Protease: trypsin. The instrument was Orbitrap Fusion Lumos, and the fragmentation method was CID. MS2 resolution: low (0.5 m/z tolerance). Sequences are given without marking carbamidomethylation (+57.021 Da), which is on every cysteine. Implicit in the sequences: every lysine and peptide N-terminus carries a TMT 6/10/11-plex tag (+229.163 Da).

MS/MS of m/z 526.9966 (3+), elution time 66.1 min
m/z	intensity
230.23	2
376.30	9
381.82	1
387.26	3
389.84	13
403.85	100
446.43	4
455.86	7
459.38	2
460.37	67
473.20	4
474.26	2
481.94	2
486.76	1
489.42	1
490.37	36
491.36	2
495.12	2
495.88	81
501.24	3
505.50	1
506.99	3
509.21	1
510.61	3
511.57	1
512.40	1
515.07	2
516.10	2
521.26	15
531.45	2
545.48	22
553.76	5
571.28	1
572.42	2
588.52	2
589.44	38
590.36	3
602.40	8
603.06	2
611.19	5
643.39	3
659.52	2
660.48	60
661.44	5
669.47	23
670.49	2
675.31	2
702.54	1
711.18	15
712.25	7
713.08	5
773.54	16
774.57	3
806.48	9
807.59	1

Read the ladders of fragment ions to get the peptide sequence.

The precursor sits at m/z 526.9966 with charge 3+, so the neutral mass is 1577.968 Da.

y ladder, read from the C-terminal end, beginning with water plus a proton (19.018):
y1 376.30: +357.28 = K(+229.16)
y2 490.37: +114.07 = N
y3 589.44: +99.07 = V
y4 660.48: +71.04 = A
y5 773.54: +113.06 = L/I
The last y ion falls 805.44 short of MH+, which corresponds to unidentified residues

b series, N-terminal residue first, counted from a proton (1.007):
b2 459.38: +458.37 = perhaps D + N, or Q + T, after taking off the terminal +229.16 (order unknown)
b4 669.47: +210.09 = perhaps L/I + P (order unknown)
b5 806.48: +137.01 = H

From these steps alone: <gap 458.37><gap 210.09>HLAVNK. Each L may be isoleucine.

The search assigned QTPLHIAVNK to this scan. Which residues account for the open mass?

458.37 Da is [TMT6plex]-QT, whose residues add up to 458.269.
210.09 Da is PL, whose residues add up to 210.137.
Calculated mass 1577.966 Da; observed 1577.968 Da.

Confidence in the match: firm
Assigned peaks: y(1) (376.30); y(2) (490.37); y(3) (589.44); y(4) (660.48); y(5) (773.54); y(5)^2+ (387.26); y(6)^2+ (455.86); b(2) (459.38); b(4) (669.47); b(5) (806.48); b(5)^2+ (403.85); b(6)^2+ (460.37); b(7)^2+ (495.88); b(8)^2+ (545.48); b(9)^2+ or y(9)-H2O^2+ (602.40); prec-H2O^3+ (521.26); y(2) isotope (491.36); y(3) isotope (590.36); y(4) isotope (661.44); b(4) isotope (670.49); y(5) isotope (774.57); b(5) isotope (807.59)